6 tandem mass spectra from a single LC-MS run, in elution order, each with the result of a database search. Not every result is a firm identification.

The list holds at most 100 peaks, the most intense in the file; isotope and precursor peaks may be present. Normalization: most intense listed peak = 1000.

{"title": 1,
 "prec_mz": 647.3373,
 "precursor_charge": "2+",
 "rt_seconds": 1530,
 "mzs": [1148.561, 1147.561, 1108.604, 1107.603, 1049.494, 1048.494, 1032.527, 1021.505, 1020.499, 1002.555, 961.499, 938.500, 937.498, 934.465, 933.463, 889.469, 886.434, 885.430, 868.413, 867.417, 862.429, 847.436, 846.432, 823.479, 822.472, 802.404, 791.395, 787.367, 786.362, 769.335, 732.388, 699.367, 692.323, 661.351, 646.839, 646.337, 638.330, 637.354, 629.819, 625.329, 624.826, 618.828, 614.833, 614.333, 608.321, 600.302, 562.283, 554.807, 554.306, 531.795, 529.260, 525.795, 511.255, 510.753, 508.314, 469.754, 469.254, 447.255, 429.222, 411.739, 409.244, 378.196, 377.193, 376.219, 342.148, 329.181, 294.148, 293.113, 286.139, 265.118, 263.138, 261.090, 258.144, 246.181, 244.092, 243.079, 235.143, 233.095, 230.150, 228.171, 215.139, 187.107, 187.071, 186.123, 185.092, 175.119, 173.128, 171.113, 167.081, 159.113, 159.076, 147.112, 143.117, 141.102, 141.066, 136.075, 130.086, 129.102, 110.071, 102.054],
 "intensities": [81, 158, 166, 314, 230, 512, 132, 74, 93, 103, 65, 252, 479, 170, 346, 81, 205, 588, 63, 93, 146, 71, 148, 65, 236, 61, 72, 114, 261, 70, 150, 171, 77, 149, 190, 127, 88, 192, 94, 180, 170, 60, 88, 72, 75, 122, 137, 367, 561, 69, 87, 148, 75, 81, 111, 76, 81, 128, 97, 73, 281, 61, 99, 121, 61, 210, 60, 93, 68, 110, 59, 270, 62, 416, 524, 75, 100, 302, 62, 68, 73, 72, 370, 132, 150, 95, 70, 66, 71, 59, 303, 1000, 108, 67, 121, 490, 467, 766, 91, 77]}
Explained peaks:
mz,ion
147.112,y1
129.102,y1-H2O
885.430,b8
554.306,y9++
244.092,b3
1048.494,b9
136.075,Y immonium
937.498,y7
130.086,y1-NH3
246.181,y2
187.071,b2
554.807,y9++ isotope
1107.603,y9
159.076,a2
409.244,y3
786.362,b7
938.500,y7 isotope
822.472,y6
1049.494,b9 isotope
886.434,b8 isotope
637.354,y5
1108.604,y9 isotope
1147.561,b10
525.795,y8++
787.367,b7 isotope
508.314,y4
143.117,internal GL-CO
235.143,internal VY-CO
867.417,b8-H2O
1020.499,a9
638.330,prec-H2O++
529.260,internal DK[Carbamidomethyl]EV
469.254,y7++
1148.561,b10 isotope
102.054,E immonium
469.754,y7++ isotope
1021.505,a9 isotope
411.739,y6++
769.335,b7-NH3
286.139,internal GLD
228.171,y2-H2O
171.113,internal GL
823.479,y6 isotope
868.413,b8-H2O isotope
618.828,y10++
263.138,internal VY
Peptide: GEGLDK[Carbamidomethyl]EVYVK
Assignment confidence: medium, 75%
Close rivals: something else, very low, 25%

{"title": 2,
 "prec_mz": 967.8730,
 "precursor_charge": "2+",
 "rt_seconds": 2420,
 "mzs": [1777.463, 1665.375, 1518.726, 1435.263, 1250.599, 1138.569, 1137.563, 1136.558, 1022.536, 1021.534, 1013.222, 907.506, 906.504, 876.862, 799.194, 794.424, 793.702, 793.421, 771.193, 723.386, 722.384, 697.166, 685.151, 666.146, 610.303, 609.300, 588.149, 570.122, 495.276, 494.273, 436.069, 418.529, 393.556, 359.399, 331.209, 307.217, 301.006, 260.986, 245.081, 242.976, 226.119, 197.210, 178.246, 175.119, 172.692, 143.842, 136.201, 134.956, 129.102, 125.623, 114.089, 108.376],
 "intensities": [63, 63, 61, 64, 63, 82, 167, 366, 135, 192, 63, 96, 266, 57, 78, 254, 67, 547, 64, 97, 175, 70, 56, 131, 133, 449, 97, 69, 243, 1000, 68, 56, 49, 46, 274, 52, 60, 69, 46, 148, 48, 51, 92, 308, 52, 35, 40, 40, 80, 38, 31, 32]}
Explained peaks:
mz,ion
494.273,y4
793.421,y7
609.300,y5
1136.558,y10
175.119,y1
331.209,y3
906.504,y8
794.424,y7 isotope
495.276,y4 isotope
1021.534,y9
722.384,y6
1137.563,y10 isotope
1022.536,y9 isotope
610.303,y5 isotope
723.386,y6 isotope
907.506,y8 isotope
1138.569,y10 2nd isotope
799.194,b6
570.122,b4
771.193,a6
1250.599,y11
685.151,b5
Peptide: C[Carbamidomethyl]NIEDNDDIAIDYGVR with an iron(III) ion in place of three protons (+52.911 Da); the site is not settled
Assignment confidence: fairly high, 90%
Close rivals: none found

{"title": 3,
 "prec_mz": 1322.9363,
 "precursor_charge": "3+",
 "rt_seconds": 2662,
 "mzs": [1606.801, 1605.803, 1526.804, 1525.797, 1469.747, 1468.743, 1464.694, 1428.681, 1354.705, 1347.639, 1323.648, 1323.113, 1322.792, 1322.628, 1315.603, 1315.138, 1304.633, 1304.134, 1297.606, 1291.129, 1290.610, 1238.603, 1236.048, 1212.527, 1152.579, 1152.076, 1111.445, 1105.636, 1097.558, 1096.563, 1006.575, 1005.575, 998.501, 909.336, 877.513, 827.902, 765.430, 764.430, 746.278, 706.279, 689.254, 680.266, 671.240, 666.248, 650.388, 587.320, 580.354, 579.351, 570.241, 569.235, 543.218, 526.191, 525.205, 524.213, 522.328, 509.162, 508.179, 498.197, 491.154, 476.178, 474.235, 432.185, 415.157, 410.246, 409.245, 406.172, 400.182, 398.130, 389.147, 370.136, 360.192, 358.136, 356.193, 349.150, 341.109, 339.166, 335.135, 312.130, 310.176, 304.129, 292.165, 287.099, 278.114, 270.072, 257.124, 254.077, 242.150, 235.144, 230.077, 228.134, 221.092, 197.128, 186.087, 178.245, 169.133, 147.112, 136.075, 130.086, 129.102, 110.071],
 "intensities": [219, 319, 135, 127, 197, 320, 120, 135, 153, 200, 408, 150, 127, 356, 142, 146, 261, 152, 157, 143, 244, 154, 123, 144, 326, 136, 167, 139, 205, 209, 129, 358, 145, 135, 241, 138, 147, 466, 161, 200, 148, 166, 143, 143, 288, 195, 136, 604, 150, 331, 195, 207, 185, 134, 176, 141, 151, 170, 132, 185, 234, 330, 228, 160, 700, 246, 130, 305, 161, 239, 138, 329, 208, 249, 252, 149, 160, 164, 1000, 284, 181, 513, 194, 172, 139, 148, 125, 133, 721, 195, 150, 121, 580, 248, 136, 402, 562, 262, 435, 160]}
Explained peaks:
mz,ion
310.176,y2
230.077,b2
409.245,y3
579.351,y5
186.087,internal GQ
136.075,Y immonium
287.099,b3
764.430,y7
129.102,y1-H2O
147.112,y1
1005.575,y9
358.136,b4
1468.743,y13
1605.803,y14
398.130,b5-NH3
650.388,y6
130.086,y1-NH3
341.109,b4-NH3
349.150,internal GQY
406.172,internal GQYG
877.513,y8
474.235,internal PVYN
415.157,b5
1606.801,y14 isotope
1096.563,y19++
356.193,internal QLN
526.191,b6-NH3
706.279,b7
1469.747,y13 isotope
543.218,b6
228.134,internal NI
587.320,internal PVYNI
278.114,internal YN
525.205,b6-H2O
292.165,y2-H2O
522.328,y4
270.072,b3-NH3
498.197,internal YGYN
1111.445,b11
746.278,b8-NH3
335.135,internal GYN
410.246,y3 isotope
110.071,H immonium
1354.705,y12
221.092,internal YG
689.254,b7-NH3
765.430,y7 isotope
998.501,y17++
257.124,internal AGQ
360.192,internal PVY
580.354,y5 isotope
169.133,internal PV-CO
1428.681,y25++
909.336,b9-NH3
1006.575,y9 isotope
242.150,internal QL
197.128,internal PV
Peptide: NDGAGQYGYNAYSNGDQPVYNIHNSM[Dioxidation]VQLNAGIVYK
Assignment confidence: fairly high, 85%
Close rivals: something else, very low, 15%
Order not fixed by the main ion series: N1-D2, G8-A11, Y12-Q17, P18-V19, Y20-I22, S25-V27

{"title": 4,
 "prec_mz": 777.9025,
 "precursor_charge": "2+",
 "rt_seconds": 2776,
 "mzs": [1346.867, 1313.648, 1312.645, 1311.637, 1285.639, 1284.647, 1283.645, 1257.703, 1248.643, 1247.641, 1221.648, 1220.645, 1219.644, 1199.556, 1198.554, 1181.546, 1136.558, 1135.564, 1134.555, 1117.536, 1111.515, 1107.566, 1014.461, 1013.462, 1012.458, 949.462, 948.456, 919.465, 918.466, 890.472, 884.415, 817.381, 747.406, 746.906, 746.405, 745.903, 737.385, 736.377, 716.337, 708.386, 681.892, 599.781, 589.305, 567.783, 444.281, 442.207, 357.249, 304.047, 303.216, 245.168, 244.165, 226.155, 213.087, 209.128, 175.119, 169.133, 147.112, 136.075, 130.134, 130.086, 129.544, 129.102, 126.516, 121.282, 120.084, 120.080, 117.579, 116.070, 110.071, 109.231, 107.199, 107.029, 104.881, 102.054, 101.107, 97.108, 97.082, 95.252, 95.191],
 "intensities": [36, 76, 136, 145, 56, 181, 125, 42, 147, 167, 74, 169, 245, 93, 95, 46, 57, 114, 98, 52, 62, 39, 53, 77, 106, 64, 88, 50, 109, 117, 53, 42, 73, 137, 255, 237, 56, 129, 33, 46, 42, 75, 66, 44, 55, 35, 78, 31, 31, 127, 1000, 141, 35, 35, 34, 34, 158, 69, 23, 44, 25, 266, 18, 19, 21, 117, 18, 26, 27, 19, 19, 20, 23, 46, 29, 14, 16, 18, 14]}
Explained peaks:
mz,ion
244.165,y2
129.102,y1-H2O
746.405,prec-CH4SO++ isotope
745.903,prec-CH4SO++
1284.647,a10 isotope
1247.641,b10-CH4SO
147.112,y1
1248.643,b10-CH4SO isotope
1311.637,b10
226.155,y2-H2O
746.906,prec-CH4SO++ 2nd isotope
1312.645,b10 isotope
736.377,b5
245.168,y2 isotope
1283.645,a10
120.080,F immonium
1135.564,b9-CH4SO isotope
1012.458,b7
1134.555,b9-CH4SO
1198.554,b9
1199.556,b9 isotope
948.456,b7-CH4SO
357.249,y3
1013.462,b7 isotope
1313.648,b10 2nd isotope
599.781,b9++
747.406,prec-CH4SO++ 3rd isotope
136.075,Y immonium
589.305,b4
949.462,b7-CH4SO isotope
1111.515,b8
1136.558,b9-CH4SO 2nd isotope
1285.639,a10 2nd isotope
737.385,b5 isotope
444.281,y4
1014.461,b7 2nd isotope
102.054,E immonium
708.386,a5
130.086,y1-NH3
442.207,b6++
101.107,K immonium
Peptide: [Acetyl]-RYNLFM[Oxidation]EVSLPK
Assignment confidence: medium, 75%
Close rivals: something else, very low, 25%

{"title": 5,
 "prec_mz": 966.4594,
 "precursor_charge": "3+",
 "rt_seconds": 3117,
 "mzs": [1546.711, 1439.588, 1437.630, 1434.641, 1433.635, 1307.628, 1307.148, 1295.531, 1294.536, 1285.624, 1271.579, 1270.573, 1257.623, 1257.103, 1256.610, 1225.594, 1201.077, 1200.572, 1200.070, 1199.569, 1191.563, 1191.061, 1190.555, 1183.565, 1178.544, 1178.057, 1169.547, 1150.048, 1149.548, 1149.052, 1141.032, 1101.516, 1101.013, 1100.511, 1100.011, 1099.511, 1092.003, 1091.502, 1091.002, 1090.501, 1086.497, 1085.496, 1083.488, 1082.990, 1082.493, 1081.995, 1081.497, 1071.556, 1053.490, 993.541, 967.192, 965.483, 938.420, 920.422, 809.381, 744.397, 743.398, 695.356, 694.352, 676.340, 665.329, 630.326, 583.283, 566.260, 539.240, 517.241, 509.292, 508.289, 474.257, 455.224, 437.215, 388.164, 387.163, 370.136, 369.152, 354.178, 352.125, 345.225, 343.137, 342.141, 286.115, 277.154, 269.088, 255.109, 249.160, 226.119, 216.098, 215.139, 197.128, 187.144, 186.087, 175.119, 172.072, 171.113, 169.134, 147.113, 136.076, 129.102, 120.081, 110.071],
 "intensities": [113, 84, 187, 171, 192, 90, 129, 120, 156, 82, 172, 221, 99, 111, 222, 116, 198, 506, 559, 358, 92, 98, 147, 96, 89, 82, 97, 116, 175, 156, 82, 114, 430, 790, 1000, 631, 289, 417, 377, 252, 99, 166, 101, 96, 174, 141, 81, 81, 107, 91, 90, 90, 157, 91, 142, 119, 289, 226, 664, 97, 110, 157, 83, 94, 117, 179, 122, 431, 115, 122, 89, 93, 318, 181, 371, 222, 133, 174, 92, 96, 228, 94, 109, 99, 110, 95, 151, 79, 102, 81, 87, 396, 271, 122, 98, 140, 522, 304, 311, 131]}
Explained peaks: no ion series assigned
Peptide: no confident match

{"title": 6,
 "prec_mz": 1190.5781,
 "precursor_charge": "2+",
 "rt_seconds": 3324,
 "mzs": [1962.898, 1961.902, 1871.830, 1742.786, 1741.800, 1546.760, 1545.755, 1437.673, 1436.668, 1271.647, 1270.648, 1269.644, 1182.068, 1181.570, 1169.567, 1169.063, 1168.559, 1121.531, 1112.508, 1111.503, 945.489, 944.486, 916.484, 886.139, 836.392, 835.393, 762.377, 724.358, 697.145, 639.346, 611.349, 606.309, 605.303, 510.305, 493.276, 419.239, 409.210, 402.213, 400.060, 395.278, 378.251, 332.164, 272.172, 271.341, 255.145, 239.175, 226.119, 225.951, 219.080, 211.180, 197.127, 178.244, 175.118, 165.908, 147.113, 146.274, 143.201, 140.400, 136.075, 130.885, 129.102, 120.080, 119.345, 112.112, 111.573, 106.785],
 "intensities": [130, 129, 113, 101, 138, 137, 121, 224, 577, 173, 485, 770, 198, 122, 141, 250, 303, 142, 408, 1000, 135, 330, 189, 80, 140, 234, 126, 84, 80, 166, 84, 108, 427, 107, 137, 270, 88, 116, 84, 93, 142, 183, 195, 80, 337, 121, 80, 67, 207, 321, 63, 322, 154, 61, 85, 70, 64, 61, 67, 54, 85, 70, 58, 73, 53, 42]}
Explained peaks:
mz,ion
1111.503,y9
1269.644,b11
1436.668,y12
1270.648,b11 isotope
605.303,y5
1112.508,y9 isotope
255.145,y2-NH3
944.486,b8
211.180,a2
419.239,y3
835.393,y7
1437.673,y12 isotope
1182.068,prec-NH3++
272.172,y2
916.484,a8
1271.647,b11 2nd isotope
639.346,b5
175.118,y1
378.251,b3-NH3
836.392,y7 isotope
1741.800,y15
493.276,b4-NH3
1546.760,b13 isotope
945.489,b8 isotope
1962.898,b17 isotope
1961.902,b17
1181.570,prec-H2O++
239.175,b2
1545.755,b13
402.213,y3-NH3
606.309,y5 isotope
510.305,b4
395.278,b3
611.349,a5
112.112,a1
120.080,F immonium
Peptide: [Delta:H(2)C(2)]-IVRDETGFPLDFETEGEFPR
Assignment confidence: fairly high, 90%
Close rivals: none found
Order not fixed by the main ion series: I1-V2, T6-F8, P9-D11, F12-E13, T14-E15, G16-E17

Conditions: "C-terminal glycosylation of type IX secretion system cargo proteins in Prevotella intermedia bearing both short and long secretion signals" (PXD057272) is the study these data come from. The sample analysed here came from Prevotella intermedia ATCC 25611 = DSM 20706. Sample details: strain: ATCC 25611; medium: brain-heart infusion and tryptic soy broth with hemin, vitamin K and cysteine; time: 24 h growth. The protein sample was treated with trypsin for digestion. The experiment used Orbitrap Fusion Lumos as its mass spectrometer.